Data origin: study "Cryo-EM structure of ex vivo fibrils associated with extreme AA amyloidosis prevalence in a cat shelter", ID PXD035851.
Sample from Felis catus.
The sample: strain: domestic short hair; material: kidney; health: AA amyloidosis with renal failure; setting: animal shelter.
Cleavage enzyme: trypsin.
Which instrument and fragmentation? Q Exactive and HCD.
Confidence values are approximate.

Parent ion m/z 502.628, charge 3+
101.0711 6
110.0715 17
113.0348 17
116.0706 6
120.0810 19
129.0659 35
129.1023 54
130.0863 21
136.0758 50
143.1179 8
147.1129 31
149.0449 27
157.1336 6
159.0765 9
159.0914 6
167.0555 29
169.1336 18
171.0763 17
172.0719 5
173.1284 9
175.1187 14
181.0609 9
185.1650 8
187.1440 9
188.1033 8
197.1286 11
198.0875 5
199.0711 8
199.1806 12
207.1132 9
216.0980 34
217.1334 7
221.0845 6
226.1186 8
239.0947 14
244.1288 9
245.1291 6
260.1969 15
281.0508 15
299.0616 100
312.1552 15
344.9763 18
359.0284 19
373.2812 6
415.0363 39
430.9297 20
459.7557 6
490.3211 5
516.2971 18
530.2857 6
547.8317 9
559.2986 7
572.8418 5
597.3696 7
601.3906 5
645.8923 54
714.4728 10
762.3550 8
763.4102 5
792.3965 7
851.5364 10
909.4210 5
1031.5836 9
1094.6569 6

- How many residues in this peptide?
  13 residues long.

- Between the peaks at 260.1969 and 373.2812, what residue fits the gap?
  That is a gap of 113.0843, so it matches leucine or isoleucine (L/I) (residue mass 113.0841).

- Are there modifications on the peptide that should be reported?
  The answer is no.

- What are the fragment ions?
  147.1129 (y(1) +K); 260.1969 (y(2) +I); 373.2812 (y(3) +L); 187.1440 (y(3)^2+); 601.3906 (y(5) +EV); 714.4728 (y(6) +L); 851.5364 (y(7) +H); 490.3211 (y(8)^2+ +K); 1094.6569 (y(9) +D); 547.8317 (y(9)^2+); 597.3696 (y(10)^2+ +V); 645.8923 (y(11)^2+ +P); 430.9297 (y(11)^3+); 216.0980 (b(2) +TN); 792.3965 (b(7)); 129.1023 (y(1)-H2O); 130.0863 (y(1)-NH3); 198.0875 (b(2)-H2O); 199.0711 (b(2)-NH3); 188.1033 (a(2)); 312.1552 (internal-PVD); 110.0715 (immonium H)

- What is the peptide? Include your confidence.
  TNPVDKHLEVLIK (confidence 99%)